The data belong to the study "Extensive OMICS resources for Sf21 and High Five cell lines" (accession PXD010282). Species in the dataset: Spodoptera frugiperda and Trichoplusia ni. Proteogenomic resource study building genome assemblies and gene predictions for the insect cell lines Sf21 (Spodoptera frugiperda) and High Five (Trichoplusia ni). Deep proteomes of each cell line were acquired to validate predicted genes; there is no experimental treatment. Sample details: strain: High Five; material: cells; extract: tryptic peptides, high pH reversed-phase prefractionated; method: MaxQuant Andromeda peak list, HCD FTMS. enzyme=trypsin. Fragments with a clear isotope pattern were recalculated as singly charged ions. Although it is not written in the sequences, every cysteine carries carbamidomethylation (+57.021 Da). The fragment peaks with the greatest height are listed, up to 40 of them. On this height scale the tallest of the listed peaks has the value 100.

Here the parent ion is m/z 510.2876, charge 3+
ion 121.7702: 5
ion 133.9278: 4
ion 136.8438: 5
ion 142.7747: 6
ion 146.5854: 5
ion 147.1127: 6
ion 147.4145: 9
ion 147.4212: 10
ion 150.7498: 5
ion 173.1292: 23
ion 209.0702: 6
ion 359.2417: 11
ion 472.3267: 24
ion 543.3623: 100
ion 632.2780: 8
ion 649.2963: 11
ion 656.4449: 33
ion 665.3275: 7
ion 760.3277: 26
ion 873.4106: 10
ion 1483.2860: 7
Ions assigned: 359.2417 -> y3 | 472.3267 -> y4 | 543.3623 -> y5 | 656.4449 -> y6 | 632.2780 -> b6 | 760.3277 -> b7 | 873.4106 -> b8
Sequences that fit:
1. SPQFGDQLLALALR | 0.90
Matched intensity: 66%
Cleavages seen: 6 of 13
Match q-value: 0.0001
Protein match: Uncharacterized protein LOC113497382 (LOC113497382, A0A7E5VWK0)
Species: Trichoplusia ni
Precursor neutral mass: 1527.841 Da
Order not fixed by the main ion series: S1-D6, A12-R14